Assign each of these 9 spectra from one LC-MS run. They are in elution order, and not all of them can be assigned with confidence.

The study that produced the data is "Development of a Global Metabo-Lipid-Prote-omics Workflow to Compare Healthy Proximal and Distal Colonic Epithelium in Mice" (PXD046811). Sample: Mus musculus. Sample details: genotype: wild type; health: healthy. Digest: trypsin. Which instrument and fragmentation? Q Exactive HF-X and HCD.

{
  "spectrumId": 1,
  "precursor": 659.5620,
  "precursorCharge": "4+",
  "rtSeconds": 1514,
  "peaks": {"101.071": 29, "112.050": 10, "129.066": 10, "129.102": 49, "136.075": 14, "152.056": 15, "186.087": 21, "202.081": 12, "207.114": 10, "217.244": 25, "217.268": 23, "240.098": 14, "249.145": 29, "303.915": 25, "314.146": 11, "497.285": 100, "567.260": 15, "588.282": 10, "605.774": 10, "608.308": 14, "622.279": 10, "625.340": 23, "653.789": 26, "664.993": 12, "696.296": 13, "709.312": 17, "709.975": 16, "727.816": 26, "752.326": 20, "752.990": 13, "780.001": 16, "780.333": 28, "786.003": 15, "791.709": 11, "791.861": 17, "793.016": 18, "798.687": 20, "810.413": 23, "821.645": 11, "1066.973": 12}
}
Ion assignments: none made
Peptide: no reliable match

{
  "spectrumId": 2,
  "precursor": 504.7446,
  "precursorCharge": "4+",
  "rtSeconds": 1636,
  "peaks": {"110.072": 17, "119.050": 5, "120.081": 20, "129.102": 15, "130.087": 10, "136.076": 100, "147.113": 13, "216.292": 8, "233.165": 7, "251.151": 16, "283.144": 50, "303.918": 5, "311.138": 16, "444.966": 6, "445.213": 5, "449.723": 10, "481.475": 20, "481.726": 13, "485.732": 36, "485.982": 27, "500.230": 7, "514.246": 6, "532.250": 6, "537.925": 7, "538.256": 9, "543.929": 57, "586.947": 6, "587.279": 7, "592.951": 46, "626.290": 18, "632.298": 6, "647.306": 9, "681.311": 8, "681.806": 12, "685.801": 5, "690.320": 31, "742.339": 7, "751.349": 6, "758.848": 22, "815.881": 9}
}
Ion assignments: none made
Peptide: unassigned

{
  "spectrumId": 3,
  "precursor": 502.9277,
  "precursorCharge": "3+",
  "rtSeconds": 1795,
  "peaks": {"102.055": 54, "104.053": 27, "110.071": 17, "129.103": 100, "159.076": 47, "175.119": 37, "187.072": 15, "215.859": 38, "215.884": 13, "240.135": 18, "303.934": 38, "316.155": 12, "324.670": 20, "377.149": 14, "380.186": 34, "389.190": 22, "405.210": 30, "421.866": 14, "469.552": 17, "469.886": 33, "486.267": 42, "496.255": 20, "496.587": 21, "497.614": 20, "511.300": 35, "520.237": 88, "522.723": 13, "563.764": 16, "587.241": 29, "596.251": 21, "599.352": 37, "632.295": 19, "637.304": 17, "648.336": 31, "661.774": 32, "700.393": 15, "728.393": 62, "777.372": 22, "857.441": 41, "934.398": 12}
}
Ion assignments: none made
Peptide: no reliable match

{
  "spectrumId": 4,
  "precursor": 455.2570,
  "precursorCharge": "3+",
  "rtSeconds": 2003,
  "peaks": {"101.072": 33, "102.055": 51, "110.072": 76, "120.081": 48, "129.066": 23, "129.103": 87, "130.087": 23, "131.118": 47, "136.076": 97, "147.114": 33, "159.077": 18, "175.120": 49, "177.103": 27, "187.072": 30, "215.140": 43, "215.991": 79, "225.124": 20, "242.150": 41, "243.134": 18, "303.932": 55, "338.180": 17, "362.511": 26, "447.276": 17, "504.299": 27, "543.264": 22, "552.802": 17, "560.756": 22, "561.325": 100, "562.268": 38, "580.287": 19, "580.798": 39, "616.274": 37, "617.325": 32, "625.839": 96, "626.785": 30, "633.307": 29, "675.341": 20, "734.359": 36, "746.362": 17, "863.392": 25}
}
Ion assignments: 175.120 y1; 447.276 y7^2+; 504.299 y8^2+; 561.325 y9^2+; 625.839 y10^2+; 243.134 b2; 552.802 y9-17^2+; 617.325 y10-17^2+; 225.124 b2-18; 215.140 a2; 101.072 immonium Q; 102.055 immonium E; 110.072 immonium H
Peptide: LENNHAQLLRR (95%)
Calculated mass: 1362.7480 Da | Precursor error: +0.8 ppm | Order taken from the database: H5-R10

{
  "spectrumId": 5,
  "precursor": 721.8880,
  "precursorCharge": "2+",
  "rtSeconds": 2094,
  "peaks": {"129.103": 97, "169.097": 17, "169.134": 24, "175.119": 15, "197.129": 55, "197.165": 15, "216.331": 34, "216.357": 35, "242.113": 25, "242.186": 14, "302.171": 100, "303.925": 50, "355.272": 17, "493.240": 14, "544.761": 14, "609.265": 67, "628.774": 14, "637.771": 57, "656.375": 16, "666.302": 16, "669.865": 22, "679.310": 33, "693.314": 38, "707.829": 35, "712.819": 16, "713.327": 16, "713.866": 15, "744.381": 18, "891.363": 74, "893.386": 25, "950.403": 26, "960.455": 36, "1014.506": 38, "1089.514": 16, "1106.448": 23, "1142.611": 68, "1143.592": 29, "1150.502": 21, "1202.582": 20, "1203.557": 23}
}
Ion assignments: none made
Peptide: no confident match

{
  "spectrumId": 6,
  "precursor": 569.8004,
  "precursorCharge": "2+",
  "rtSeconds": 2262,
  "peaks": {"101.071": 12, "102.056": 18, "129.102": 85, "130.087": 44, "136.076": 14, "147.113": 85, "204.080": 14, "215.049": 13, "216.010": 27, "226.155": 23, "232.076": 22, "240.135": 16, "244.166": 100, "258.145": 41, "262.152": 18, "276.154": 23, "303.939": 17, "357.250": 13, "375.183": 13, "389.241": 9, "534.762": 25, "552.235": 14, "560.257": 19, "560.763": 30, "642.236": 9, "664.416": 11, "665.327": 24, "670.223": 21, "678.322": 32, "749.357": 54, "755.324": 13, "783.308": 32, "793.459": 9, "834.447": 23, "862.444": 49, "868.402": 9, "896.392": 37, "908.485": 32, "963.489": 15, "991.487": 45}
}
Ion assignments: none made
Peptide: no peptide assigned
Several fragments fit a peptide of similar m/z: AC(+57.02)DEGHIIPK (2+), giving 147.113 y1; 232.076 b2; 244.166 y2; 357.250 y3; 664.416 y6; 670.223 b6; 783.308 b7; 793.459 y7; 896.392 b8; 908.485 y8

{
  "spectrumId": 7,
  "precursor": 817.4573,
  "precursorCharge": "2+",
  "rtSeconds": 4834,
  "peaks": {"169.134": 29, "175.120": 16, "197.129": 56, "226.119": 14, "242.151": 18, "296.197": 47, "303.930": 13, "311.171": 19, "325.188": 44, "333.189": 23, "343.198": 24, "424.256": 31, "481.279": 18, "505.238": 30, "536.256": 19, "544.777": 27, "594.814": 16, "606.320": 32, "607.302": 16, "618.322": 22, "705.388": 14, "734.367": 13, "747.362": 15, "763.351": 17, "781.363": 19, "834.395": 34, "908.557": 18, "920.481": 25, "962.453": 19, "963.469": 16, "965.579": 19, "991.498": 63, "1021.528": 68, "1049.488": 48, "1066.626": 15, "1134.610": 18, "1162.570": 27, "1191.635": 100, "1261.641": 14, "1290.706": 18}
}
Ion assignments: none made
Peptide: none found
Several fragments fit a peptide of similar m/z: GALTVGITNTVGSSISR (2+), giving 175.120 y1; 242.151 b3; 343.198 b4; 606.320 y6; 705.388 y7; 920.481 y9; 1021.528 y10; 1134.610 y11; 1191.635 y12; 1290.706 y13

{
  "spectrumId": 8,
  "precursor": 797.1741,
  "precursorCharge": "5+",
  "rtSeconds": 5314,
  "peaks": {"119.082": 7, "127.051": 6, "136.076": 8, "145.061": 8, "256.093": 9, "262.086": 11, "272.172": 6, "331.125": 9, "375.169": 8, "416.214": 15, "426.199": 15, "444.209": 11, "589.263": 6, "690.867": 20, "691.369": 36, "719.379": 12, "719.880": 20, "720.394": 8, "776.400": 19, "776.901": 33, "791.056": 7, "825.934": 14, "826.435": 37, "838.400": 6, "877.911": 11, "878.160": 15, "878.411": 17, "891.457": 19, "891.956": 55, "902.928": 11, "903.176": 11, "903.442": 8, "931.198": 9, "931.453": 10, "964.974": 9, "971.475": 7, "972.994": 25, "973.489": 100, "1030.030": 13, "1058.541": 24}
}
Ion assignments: none made
Peptide: none found

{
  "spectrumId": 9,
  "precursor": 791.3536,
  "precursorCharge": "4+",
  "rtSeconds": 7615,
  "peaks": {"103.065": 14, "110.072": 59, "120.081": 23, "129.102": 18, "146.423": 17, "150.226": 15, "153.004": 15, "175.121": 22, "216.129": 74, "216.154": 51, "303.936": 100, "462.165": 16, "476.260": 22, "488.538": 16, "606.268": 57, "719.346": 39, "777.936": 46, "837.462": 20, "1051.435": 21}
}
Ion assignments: none made
Peptide: none found